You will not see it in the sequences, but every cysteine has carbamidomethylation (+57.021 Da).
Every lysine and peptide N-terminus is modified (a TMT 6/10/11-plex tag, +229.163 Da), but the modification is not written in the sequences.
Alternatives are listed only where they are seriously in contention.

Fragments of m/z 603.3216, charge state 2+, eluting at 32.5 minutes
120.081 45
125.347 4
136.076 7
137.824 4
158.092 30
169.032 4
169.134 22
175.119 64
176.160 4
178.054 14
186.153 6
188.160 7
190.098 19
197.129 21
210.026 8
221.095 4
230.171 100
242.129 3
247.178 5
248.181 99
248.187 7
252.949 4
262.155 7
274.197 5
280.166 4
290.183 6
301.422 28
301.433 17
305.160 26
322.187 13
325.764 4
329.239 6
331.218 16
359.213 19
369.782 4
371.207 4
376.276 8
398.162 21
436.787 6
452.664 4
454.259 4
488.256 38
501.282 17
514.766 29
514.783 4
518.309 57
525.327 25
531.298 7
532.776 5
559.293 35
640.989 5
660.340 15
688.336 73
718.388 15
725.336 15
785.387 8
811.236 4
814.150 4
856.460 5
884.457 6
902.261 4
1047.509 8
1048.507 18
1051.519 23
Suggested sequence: EEAEPVFR
Probability: 99%
Molecular formula: C51[13C]4H85N12[15N]O17
Theoretical neutral mass: 1204.6291 Da
Error: -0.4 ppm
Matched intensity: 57%
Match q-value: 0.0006
Measured neutral mass: 1204.629 Da
Fragment matches: [(175.12, "y1"), (322.19, "y2"), (518.31, "y4"), (718.39, "y6"), (359.21, "b1"), (488.26, "b2"), (559.29, "b3"), (688.34, "b4"), (785.39, "b5"), (884.46, "b6"), (158.09, "y1-NH3"), (305.16, "y2-NH3"), (501.28, "y4-NH3"), (331.22, "a1"), (531.30, "a3"), (660.34, "a4"), (856.46, "a6"), (169.13, "internal PV-CO"), (197.13, "internal PV"), (120.08, "immonium F"), (230.17, "cleaved tag")]

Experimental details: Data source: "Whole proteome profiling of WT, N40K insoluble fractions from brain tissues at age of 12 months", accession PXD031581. Organism: Mus musculus. The sample: run type: fraction series; material: hippocampus; time: 12 months of age; extract: RIPA-insoluble fraction (8 M urea, 2% SDS); tmt mix: wild type and N40K transgenic; fraction: 15. The sample was digested using trypsin. Acquired on Q Exactive HF with HCD.